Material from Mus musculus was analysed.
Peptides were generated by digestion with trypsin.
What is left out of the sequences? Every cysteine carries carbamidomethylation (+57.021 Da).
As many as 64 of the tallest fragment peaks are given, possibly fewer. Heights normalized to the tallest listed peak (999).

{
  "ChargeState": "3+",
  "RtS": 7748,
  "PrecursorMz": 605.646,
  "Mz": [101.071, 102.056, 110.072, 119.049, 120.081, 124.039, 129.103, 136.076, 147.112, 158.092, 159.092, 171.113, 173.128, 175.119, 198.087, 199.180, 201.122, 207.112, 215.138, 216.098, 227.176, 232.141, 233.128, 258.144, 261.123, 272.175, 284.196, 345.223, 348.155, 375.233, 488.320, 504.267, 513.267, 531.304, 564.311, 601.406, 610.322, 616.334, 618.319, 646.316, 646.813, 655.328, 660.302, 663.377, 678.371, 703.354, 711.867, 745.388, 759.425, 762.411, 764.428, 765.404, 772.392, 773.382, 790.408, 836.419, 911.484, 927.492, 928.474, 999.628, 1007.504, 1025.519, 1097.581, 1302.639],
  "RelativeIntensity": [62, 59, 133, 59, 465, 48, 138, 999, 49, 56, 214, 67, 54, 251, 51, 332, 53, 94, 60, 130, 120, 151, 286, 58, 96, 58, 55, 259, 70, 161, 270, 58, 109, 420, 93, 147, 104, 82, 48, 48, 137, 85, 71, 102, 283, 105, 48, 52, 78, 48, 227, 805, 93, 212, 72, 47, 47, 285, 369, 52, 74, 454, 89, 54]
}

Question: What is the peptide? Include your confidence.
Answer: LLNTAGGYPYSFWIGR
Confidence: firm

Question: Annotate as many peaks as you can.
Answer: 136.08 = immonium Y, 765.40 = y6, 120.08 = immonium F, 1025.52 = y8, 531.30 = y4, 928.47 = y7, 199.18 = a2, 233.13 = YP-28 internal, 678.37 = y5, 345.22 = y3, 175.12 = y1, 159.09 = immonium W, 773.38 = b8-17, 232.14 = y2, 216.10 = NT internal, 227.18 = b2, 513.27 = y8(2+), 610.32 = b7-17, 261.12 = YP internal, 772.39 = b8-18, 1007.50 = y8-18, 790.41 = b8, 348.16 = PYS internal, 171.11 = IG internal, 504.27 = y8-18(2+), 158.09 = y1-17, 1302.64 = y11, 198.09 = NT-18 internal, 762.41 = a8

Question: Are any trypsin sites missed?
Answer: Zero.